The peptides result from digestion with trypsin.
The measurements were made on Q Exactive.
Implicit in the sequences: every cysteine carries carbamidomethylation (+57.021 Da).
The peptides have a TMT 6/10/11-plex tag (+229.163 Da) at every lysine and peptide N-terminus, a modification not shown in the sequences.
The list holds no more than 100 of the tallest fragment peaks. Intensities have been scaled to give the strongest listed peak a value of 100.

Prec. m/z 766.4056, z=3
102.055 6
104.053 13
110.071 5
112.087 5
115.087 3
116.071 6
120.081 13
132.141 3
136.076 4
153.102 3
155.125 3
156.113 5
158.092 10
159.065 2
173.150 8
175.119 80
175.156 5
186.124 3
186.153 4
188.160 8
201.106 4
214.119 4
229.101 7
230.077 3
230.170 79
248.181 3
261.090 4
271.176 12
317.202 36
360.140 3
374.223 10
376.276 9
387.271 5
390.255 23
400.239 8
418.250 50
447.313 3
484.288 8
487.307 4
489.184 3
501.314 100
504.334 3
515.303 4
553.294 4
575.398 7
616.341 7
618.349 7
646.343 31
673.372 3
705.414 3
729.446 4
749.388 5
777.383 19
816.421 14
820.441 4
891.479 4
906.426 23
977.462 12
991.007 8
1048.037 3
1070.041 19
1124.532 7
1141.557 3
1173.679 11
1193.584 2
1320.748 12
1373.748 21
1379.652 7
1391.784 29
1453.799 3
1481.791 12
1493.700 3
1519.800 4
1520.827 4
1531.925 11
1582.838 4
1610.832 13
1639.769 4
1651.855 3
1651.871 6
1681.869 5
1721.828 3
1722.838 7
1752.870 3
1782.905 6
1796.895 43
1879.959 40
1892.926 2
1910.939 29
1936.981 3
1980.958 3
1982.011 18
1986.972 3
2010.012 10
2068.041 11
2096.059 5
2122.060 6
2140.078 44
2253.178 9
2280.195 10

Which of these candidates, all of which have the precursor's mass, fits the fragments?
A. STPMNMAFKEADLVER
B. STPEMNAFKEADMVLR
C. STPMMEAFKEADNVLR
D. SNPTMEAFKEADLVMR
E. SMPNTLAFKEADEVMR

C (STPMMEAFKEADNVLR). b and y ions matched in the spectrum: 9 for A, 10 for B, 27 for C, 3 for D and 3 for E.

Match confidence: 0.99
Identified fragments: 175.12 is y1, 387.27 is y3, 501.31 is y4, 616.34 is y5, 816.42 is y7, 1173.68 is y8, 1320.75 is y9, 1391.78 is y10, 1520.83 is y11, 1651.87 is y12, 1782.91 is y13, 1879.96 is y14, 991.01 is y15++, 317.20 is b1, 418.25 is b2, 515.30 is b3, 646.34 is b4, 777.38 is b5, 906.43 is b6, 977.46 is b7, 1124.53 is b8, 1481.79 is b9, 1610.83 is b10, 1681.87 is b11, 1796.90 is b12, 1910.94 is b13, 2010.01 is b14, 158.09 is y1-NH3, 271.18 is y2-NH3, 484.29 is y4-NH3, 400.24 is b2-H2O, 1892.93 is b13-H2O, 390.26 is a2, 487.31 is a3, 618.35 is a4, 749.39 is a5, 1453.80 is a9, 1582.84 is a10, 1982.01 is a14, 186.12 is int. NV-CO, 201.11 is int. PM-CO, 214.12 is int. NV, 229.10 is int. PM, 230.08 is int. DN, 261.09 is int. ME, 360.14 is int. PMM, 489.18 is int. PMME, 673.37 is int. KEAD, 705.41 is int. EAFK, 102.06 is immonium E, 104.05 is immonium M, 112.09 is immonium R-NH3, 120.08 is immonium F, 230.17 is tag ion